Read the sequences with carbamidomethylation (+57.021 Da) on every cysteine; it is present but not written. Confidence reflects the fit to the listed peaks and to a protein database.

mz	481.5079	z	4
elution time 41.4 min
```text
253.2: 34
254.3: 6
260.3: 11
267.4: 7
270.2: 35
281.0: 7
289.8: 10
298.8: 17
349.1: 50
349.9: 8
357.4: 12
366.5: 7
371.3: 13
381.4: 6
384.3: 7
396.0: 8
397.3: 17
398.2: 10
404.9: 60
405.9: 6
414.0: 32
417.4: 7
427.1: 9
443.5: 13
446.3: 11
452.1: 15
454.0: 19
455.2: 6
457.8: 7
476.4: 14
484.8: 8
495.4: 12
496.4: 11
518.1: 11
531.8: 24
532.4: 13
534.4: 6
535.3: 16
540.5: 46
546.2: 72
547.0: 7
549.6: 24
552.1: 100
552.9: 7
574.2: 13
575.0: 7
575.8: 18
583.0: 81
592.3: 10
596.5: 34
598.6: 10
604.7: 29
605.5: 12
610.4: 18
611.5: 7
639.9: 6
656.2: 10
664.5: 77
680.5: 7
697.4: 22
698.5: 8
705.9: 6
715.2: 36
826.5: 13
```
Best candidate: LRPQTYD[-18.0106]LQESNVHLK (probable)
Modified residues: dehydration on D7
Calculated monoisotopic mass: 1922.0010 Da
Error: +0.8 ppm
Explained intensity: 49%
Source protein: Septin-8 (Septin8, B0BNF1)
Protein's organism: Rattus norvegicus
Peak annotations: 260.3 -> y2, 397.3 -> y3, 610.4 -> y5, 697.4 -> y6, 826.5 -> y7, 414.0 -> y7^2+, 534.4 -> y9^2+, 583.0 -> y10^2+, 664.5 -> y11^2+, 715.2 -> y12^2+, 552.1 -> y14^3+, 270.2 -> b2, 495.4 -> b4, 596.5 -> b5, 298.8 -> b5^2+, 592.3 -> y5-18, 253.2 -> b2-17, 540.5 -> b9-18^2+, 611.5 -> y5 M+1, 698.5 -> y6 M+1

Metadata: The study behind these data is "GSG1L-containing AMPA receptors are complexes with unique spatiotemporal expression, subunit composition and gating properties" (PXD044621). Sample from Rattus norvegicus. Experimental condition: material: brain membranes; extract: affinity purified protein complexes, in-gel tryptic digest. Enzyme used for proteolysis: trypsin. The mass spectrometer used for acquisition was LTQ Orbitrap Elite. MS2 resolution: low (0.5 m/z tolerance).